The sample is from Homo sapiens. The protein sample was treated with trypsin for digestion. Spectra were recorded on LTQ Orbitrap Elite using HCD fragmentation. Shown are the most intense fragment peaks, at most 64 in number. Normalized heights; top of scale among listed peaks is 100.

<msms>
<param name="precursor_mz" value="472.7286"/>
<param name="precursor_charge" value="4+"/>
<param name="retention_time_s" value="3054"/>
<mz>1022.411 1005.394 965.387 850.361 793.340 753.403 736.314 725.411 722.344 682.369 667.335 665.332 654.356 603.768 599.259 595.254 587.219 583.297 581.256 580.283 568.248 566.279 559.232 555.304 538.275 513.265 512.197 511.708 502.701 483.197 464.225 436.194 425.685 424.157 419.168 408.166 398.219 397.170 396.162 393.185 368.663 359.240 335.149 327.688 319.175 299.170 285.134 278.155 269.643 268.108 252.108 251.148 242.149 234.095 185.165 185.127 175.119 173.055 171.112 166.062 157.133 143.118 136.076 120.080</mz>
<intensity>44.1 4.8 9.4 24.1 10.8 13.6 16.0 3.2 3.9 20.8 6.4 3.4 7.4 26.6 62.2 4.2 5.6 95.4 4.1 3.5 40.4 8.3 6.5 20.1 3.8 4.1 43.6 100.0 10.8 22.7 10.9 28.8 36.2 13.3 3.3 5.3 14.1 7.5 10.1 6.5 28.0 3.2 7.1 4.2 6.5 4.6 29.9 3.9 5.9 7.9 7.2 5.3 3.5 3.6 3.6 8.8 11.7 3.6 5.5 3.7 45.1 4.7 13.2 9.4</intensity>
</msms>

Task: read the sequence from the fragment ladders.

In neutral form, the 4+ precursor at m/z 472.7286 has a mass of 1886.885 Da.

y ions read from the C-terminal end; the starting point is water plus a proton (19.018):
y1 175.119: +156.101 = R
y2 335.149: +160.030 = C(+57.02)
y3 436.194: +101.045 = T
y4 599.259: +163.065 = Y
y5 736.314: +137.055 = H
y6 793.340: +57.026 = G
y7 850.361: +57.021 = G
y8 965.387: +115.026 = D
y9 1022.411: +57.024 = G
Intact peptide (MH+) less the final y ion: 865.48 = a gap, not read here

b ladder as read from the N-terminus, with a proton (1.007) as the base:
b2 285.134: +284.127 = a gap (could be F + H, in either order)
b3 398.219: +113.085 = L/I
b5 583.297: +185.078 = a gap (could be A + N, or G + Q, in either order)
b6 682.369: +99.072 = V
b7 753.403: +71.034 = A

b 753.403 plus y 1022.411 differs from the neutral mass plus two protons by 113.09 = L/I

Together the steps give [gap 284.127]L[gap 185.078]VALGDGGHYTC(cam)R, with each open stretch written as its mass. Each L may be isoleucine.

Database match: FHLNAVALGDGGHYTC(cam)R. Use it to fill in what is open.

284.127 = FH (calculated 284.127)
185.078 = NA (calculated 185.080)
The peptide's calculated mass is 1886.885 Da.

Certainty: near certain
Peaks accounted for: 511.708 y9²⁺ | 583.297 b5 | 599.259 y4 | 157.133 AL-CO internal | 1022.411 y9 | 568.248 y10²⁺ | 425.685 y7²⁺ | 285.134 b2 | 436.194 y3 | 368.663 y5²⁺ | 603.768 y11²⁺ | 850.361 y7 | 483.197 y8²⁺ | 682.369 b6 | 555.304 a5 | 736.314 y5 | 398.219 b3 | 753.403 b7 | 136.076 Imm-Y | 175.119 y1 | 793.340 y6 | 502.701 y9-H2O²⁺ | 120.080 Imm-F | 965.387 y8 | 185.127 AL internal | 397.170 y6²⁺ | 252.108 GGH internal | 335.149 y2 | 171.112 AV internal | 251.148 HL internal | 143.118 AV-CO internal | 299.170 LNA internal | 595.254 y11-NH3²⁺ | 173.055 GD internal | 242.149 AVA internal | 419.168 y3-NH3 | 725.411 a7